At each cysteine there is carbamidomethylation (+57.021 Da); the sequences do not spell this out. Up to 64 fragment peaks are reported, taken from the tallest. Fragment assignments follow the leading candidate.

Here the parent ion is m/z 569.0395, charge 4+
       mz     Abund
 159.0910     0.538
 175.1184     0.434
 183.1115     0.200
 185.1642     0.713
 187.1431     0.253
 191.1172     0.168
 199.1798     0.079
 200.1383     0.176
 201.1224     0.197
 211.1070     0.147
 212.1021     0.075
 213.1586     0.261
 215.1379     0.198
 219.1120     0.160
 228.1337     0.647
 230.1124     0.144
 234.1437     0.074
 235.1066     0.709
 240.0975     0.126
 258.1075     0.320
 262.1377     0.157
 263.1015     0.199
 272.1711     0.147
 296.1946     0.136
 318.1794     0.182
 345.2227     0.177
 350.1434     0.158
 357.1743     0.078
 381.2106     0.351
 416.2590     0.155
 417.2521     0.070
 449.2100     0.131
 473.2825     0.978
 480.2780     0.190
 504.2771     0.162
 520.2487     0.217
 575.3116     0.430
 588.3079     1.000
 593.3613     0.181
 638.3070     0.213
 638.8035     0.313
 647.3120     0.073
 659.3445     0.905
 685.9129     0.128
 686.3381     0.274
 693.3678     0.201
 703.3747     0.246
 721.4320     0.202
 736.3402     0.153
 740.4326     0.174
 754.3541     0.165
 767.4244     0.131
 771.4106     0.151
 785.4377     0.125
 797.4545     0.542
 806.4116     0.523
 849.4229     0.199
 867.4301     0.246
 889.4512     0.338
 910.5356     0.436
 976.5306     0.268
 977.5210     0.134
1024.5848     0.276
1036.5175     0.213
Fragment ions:
* 262.14 = y(2) +DK
* 504.28 = y(4) +NK
* 575.31 = y(5) +A
* 703.37 = y(6) +Q
* 889.45 = y(7) +W
* 1036.52 = y(8) +F
* 647.31 = y(10)^2+ +QE
* 520.25 = b(5)
* 754.35 = b(7) +FS
* 867.43 = b(8) +L
* 686.34 = y(6)-NH3
* 638.31 = y(10)-H2O^2+
* 638.80 = y(10)-NH3^2+
* 736.34 = b(7)-H2O
* 849.42 = b(8)-H2O
* 350.14 = internal PDH
* 449.21 = internal PDHV
* 159.09 = immonium W
Peptide matches:
1. APDHVFSLIQEFWQANKDK (99%)
PTMs: none | Chemical formula: C105H153N27O30 | Monoisotopic mass: 2272.1277 Da | Precursor error: +0.5 ppm | Bonds covered: 10 of 18 | From protein: Uncharacterized protein (PTTT1_LOCUS36189, A0A8J9TSK6) | Protein positions: 94-112 | Order taken from the database: A1-V5, F6-S7, Q10-E11, N16-K17, D18-K19

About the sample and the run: Organism(s): Phaeodactylum tricornutum. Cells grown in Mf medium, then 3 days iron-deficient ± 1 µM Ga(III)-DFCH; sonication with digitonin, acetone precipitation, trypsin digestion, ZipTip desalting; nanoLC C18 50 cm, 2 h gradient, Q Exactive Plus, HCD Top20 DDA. Conditions of this sample: material: cells. Digestion enzyme: trypsin. Mass spectrometer: Q Exactive Plus.